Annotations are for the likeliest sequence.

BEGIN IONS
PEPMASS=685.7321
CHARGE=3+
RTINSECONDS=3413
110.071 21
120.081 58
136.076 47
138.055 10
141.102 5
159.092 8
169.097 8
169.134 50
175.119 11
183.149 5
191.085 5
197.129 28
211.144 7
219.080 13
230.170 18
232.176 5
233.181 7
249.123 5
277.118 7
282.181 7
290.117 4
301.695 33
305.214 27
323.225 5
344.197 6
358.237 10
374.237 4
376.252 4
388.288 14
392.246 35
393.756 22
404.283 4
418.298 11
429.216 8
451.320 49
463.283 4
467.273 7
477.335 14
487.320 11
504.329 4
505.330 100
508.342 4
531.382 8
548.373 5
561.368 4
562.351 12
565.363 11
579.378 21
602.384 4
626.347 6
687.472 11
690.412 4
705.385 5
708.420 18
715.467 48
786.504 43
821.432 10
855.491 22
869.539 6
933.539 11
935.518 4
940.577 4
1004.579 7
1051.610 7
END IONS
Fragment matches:
451.320	y1 +K[TMTpro]
579.378	y2 +Q
708.420	y3 +E
855.491	y4 +F
1051.610	y6 +PV
392.246	b1 +[TMTpro]-S
505.330	b2 +I
602.384	b3 +P
715.467	b4 +L
786.504	b5 +A
933.539	b6 +M[Oxidation]
1004.579	b7 +A
561.368	y2-H2O
562.351	y2-NH3
690.412	y3-H2O
487.320	b2-H2O
869.539	b6-CH4SO
940.577	b7-CH4SO
477.335	a2
687.472	a4
141.102	int(AP-CO)
169.097	int(AP)
169.134	int(PV-CO)
183.149	int(IP-CO)
191.085	int(AM[Oxidation]-CO)
197.129	int(PV)
211.144	int(IP)
219.080	int(AM[Oxidation])
249.123	int(FE-CO)
277.118	int(FE)
282.181	int(PLA)
290.117	int(AM[Oxidation]A)
344.197	int(PVF)
429.216	int(PLAM[Oxidation])
120.081	Imm-F
305.214	intact tag
Hits: {"[TMTpro]-SIPLAM[Oxidation]APVFEQK[TMTpro]": "99%"}
Modified residues: a TMTpro tag on the N-terminus, oxidation on M6 and a TMTpro tag on K13
Formula: C82[13C]14H157N17[15N]4O25S
Mass error: +0.7 ppm
Intensity explained: 69%
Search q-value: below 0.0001
Protein match: Coatomer subunit gamma-2 (COPG2, Q9UBF2)
Position in protein: 578-590
Species: Homo sapiens
Observed mass: 2054.174 Da

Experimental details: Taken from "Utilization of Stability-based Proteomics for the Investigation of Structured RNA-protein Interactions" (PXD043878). Species of origin: Homo sapiens. Recorded for this sample: strain: LNCaP; material: nuclear lysate. Peptides were generated by digestion with trypsin. The fragmentation method was HCD, and the measurements were made on Orbitrap Exploris 480.